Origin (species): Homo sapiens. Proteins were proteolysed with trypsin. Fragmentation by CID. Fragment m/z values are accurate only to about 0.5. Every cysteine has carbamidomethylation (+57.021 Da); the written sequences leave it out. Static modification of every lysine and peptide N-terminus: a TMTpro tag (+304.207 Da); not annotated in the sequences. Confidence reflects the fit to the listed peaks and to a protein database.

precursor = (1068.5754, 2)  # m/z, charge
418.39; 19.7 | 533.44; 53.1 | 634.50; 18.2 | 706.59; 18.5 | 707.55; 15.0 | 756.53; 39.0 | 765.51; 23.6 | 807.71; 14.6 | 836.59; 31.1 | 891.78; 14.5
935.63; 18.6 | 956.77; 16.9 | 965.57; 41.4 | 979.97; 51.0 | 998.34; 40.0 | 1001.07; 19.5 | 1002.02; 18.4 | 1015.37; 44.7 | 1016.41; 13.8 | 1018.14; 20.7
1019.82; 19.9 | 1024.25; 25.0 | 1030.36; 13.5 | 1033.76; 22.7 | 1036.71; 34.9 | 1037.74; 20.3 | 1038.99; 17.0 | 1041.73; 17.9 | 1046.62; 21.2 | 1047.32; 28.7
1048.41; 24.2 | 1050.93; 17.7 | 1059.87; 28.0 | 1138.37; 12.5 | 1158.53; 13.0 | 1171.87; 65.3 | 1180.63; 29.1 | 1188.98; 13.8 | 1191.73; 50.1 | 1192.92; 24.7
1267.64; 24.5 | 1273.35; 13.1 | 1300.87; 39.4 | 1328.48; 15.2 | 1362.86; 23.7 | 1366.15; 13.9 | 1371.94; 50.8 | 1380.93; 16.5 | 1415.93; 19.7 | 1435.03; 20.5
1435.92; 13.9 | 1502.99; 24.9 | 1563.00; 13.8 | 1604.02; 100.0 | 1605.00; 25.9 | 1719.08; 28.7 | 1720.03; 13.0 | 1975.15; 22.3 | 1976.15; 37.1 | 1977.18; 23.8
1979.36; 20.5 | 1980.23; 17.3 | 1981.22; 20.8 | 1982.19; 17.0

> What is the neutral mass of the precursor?
A neutral mass of 2135.136 Da follows from (m/z − 1.00728) × 2.

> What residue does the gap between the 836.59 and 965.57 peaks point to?
Subtraction gives 128.98, which matches the residue mass of glutamate (E) (129.04).

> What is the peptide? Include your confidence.
LDTMAETNSISLNGPLR 99%

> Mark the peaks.
mz,ion
418.39,b1
533.44,b2
634.50,b3
756.53,y7
765.51,b4
836.59,b5
956.77,y9
965.57,b6
1059.87,p-H2O²⁺
1171.87,y11
1180.63,b8
1267.64,b9
1300.87,y12
1362.86,b10-H2O
1371.94,y13
1380.93,b10
1502.99,y14
1563.00,b12-H2O
1604.02,y15
1605.00,y15 isotope
1719.08,y16
1720.03,y16 isotope

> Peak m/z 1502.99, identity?
The ion y14 accounts for m/z 1502.99: the last 14 residues (MAETNSISLNGPLR), charge 1+.

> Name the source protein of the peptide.
Sperm-associated antigen 5 (SPAG5, Q96R06), residues 149 to 165.

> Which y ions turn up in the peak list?
y7, y9, y11, y12, y13, y14, y15 and y16.

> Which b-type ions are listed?
b1, b2, b3, b4, b5, b6, b8, b9 and b10.